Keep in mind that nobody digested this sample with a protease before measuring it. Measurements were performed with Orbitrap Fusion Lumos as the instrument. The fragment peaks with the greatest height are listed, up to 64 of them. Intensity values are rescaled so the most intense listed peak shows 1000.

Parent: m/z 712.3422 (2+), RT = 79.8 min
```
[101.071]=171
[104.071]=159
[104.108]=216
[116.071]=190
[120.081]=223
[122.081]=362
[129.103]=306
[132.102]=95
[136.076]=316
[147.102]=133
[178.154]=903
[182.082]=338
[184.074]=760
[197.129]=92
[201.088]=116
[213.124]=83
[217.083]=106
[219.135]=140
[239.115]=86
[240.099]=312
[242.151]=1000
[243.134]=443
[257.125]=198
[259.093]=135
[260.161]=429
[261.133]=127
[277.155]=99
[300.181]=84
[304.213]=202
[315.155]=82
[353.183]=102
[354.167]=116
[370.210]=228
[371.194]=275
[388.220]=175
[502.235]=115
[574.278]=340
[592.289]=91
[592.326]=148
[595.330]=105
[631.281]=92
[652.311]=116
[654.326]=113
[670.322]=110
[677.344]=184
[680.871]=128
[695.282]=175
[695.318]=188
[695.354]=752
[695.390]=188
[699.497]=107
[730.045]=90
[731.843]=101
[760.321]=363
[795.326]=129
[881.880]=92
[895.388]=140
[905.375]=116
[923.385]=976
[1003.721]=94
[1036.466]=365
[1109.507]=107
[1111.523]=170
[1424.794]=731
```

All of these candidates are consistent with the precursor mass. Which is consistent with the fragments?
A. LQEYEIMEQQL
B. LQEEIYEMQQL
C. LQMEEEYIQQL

C
Count the b and y ions that match: 6 for A, 6 for B and 9 for C.

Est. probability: 0.99
Labelled peaks: 101.07: imm(Q) | 132.10: y1 | 136.08: imm(Y) | 242.15: b2 | 243.13: y2-NH3 | 260.16: y2 | 370.21: y3-H2O | 371.19: y3-NH3 | 388.22: y3 | 502.24: b4 | 631.28: b5 | 760.32: b6 | 895.39: a7 | 905.38: b7-H2O | 923.39: b7 | 1036.47: b8